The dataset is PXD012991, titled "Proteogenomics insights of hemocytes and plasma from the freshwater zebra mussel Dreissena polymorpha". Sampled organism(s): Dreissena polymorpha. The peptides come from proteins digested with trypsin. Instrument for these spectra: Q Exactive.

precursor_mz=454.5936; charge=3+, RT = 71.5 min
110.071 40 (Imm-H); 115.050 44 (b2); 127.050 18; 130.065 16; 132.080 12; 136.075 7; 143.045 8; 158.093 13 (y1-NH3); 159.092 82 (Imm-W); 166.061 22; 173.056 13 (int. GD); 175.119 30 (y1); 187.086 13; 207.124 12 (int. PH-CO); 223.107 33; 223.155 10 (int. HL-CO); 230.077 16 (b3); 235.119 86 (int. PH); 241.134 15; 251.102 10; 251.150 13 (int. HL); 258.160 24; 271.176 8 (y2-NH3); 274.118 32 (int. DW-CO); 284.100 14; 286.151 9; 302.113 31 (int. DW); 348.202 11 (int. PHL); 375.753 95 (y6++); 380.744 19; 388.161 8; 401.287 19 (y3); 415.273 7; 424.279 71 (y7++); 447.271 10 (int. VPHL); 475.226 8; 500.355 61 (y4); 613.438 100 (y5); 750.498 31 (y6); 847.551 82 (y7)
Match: GGDWVPHLVILR 99%
Modifications: none; Chemical formula: C64H100N18O15; Calculated mass: 1360.7616 Da; Backbone bonds with an ion: 8 of 11; Source protein: Actin-related protein 2/3 complex subunit (DPMN_024500, A0A9D4RBN6); Species: Dreissena polymorpha; Neutral mass: 1360.759 Da; Stretches of unproven order: W4-V5